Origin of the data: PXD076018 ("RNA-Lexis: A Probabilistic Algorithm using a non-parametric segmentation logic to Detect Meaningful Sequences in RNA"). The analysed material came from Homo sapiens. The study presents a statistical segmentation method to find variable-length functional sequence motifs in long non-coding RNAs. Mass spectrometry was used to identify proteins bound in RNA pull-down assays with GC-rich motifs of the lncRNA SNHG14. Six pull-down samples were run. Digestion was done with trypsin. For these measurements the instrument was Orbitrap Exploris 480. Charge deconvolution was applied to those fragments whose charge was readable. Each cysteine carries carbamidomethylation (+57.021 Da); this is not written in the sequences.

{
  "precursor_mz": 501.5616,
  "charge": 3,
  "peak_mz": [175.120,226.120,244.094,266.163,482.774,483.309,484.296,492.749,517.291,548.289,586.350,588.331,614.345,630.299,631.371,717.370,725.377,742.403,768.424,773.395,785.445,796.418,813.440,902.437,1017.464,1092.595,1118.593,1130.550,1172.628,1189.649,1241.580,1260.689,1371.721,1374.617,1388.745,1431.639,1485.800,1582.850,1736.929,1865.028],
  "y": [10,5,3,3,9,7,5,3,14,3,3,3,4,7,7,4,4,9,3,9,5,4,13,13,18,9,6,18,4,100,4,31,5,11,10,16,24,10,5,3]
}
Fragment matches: 175.120: y1, 773.395: y6, 902.437: y7, 1017.464: y8, 1130.550: y9, 630.299: y10^2, 1374.617: y11, 1431.639: y12, 244.094: b3, 1241.580: y10-H2O
Candidates, best first:
  AGDEIDEPSERER, probability 99%
Chemical formula: C59H95N19O27; Mass error: -1.0 ppm; Backbone bonds with an ion: 8 of 12; Protein: Zinc finger protein 512 (ZNF512, Q96ME7); Protein's organism: Homo sapiens; Precursor neutral mass: 1501.663 Da; Order not fixed by the main ion series: P8-E12